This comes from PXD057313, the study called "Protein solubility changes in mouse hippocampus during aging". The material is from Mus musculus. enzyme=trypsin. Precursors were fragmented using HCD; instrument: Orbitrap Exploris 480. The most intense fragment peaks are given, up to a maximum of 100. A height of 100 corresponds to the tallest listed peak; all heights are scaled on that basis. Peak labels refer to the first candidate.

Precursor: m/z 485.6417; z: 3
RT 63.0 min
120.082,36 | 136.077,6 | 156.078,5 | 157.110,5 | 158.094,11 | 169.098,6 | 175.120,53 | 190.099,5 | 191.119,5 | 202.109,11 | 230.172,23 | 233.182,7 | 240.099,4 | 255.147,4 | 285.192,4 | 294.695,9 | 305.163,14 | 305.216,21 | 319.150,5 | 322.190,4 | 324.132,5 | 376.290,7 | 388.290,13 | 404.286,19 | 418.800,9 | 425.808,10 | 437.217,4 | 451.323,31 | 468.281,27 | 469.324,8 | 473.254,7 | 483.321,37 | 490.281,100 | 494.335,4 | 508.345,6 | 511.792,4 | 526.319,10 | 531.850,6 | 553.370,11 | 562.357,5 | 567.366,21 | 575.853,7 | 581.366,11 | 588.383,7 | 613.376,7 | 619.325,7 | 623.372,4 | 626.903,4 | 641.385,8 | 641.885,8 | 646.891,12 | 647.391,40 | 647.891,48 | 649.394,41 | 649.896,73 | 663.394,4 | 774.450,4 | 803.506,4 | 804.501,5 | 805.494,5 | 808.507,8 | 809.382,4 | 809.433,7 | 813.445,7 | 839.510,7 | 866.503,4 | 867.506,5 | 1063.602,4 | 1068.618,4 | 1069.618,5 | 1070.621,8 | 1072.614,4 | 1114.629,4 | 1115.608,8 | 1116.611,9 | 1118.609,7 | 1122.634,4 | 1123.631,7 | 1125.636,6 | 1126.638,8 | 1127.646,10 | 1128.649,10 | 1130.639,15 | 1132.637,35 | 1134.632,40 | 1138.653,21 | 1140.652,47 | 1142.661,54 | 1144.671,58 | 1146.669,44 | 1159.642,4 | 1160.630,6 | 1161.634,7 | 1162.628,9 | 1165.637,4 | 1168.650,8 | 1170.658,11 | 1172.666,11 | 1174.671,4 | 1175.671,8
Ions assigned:
  175.12 y1 +R
  322.19 y2 +F
  490.28 y4 +PA
  619.33 y5 +E
  526.32 y6²⁺ +K(tmtpro)
  404.29 b1 +(tmtpro)-V
  418.80 b2²⁺ +K(tmtpro)
  483.32 b3²⁺ +E
  531.85 b4²⁺ +P
  567.37 b5²⁺ +A
  157.11 y1-H2O
  158.09 y1-NH3
  305.16 y2-NH3
  473.25 y4-NH3
  376.29 a1
  120.08 immonium F
  305.22 tag ion
Possible identities: {"(tmtpro)-VK(tmtpro)EPAFR": "99%"}
Bonds covered: 6 of 6; From protein: Small vasohibin-binding protein (Svbp, Q99LQ4); Order taken from the database: none